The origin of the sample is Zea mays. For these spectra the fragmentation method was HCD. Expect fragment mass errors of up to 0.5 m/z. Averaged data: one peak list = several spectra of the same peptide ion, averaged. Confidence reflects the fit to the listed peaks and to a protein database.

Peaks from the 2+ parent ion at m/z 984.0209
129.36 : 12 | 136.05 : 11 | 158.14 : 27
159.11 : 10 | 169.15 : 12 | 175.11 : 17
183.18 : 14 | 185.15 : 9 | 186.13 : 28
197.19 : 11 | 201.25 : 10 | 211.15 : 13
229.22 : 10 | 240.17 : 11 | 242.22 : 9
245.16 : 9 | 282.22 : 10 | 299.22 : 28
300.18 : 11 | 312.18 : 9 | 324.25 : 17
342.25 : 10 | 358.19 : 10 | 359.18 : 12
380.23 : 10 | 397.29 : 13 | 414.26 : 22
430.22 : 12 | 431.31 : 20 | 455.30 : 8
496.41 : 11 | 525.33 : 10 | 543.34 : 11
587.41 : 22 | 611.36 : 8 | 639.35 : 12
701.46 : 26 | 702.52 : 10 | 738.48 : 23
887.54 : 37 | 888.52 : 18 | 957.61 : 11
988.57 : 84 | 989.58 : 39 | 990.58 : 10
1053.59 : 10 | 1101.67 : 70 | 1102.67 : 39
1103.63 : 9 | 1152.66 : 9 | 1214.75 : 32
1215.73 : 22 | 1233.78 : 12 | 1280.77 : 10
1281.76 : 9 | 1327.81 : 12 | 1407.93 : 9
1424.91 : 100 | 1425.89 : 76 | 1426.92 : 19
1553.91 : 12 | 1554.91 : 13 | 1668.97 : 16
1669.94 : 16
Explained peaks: y1 +R at 175.11, y3 +QQ at 431.31, y5 +GV at 587.41, y6 +N at 701.46, y7 +W at 887.54, y8 +T at 988.57, y9 +L at 1101.67, y10 +L at 1214.75, y11 +L at 1327.81, y12 +P at 1424.91, y13 +E at 1553.91, y14 +D at 1668.97, b2 +NA at 186.13, b3 +L at 299.22, b4 +D at 414.26, b5 +E at 543.34, b2-NH3 at 169.15, b3-NH3 at 282.22, b4-NH3 at 397.29, b5-H2O at 525.33, a2 or y1-NH3 at 158.14, y6 isotope at 702.52, y7 isotope at 888.52, y8 isotope at 989.58, y9 isotope at 1102.67, y10 isotope at 1215.73, y12 isotope at 1425.89, y13 isotope at 1554.91, y14 isotope at 1669.94
Candidates, best first:
#1 NALDEPLLLTWNGVQQR - 0.99
Modifications: none; Monoisotopic mass: 1966.0272 Da; Share of listed intensity explained: 68%; Residues the ladder does not order: N1-A2, G13-V14